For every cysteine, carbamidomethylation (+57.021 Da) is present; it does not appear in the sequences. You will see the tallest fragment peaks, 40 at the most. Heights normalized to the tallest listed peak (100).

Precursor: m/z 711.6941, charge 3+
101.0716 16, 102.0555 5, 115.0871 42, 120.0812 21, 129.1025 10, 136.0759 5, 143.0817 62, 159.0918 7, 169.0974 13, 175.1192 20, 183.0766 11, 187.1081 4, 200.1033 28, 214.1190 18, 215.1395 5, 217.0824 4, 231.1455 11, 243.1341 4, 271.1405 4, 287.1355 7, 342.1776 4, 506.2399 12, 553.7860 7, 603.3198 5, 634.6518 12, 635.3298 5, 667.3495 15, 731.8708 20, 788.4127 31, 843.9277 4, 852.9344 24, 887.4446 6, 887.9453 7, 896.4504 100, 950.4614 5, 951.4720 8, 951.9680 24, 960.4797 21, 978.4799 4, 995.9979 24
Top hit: AAAQSELEQVRTTLEAMER (confidence 99%)
Mods: none | Formula: C87H149N27O33S | Share of listed intensity explained: 84% | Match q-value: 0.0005 | Observed mass: 2132.060 Da | Termini: one end was not made by the enzyme | Residues the ladder does not order: T12-E15, A16-E18
Interpreted peaks: y1 (175.1192), y4 (506.2399), y8 (950.4614), y9^2 (553.7860), y10^2 (603.3198), y11^2 (667.3495), y12^2 (731.8708), y13^2 (788.4127), y14^2 (852.9344), y15^2 (896.4504), y16^2 (960.4797), y17^2 (995.9979), b2 (143.0817), b3 (214.1190), b4 (342.1776), y2-NH3 (287.1355), y14-H2O^2 (843.9277), y15-H2O^2 (887.4446), y15-NH3^2 (887.9453), y16-H2O^2 (951.4720), y16-NH3^2 (951.9680), a2 (115.0871), AQ internal (200.1033), TL internal (215.1395), SE internal (217.0824), EL internal (243.1341), AAQ internal (271.1405), imm(Q) (101.0716), imm(E) (102.0555)

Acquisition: The sample is from Macrostomum lignano. Protease used: Lys-N. Fragmentation: HCD; instrument: Q Exactive.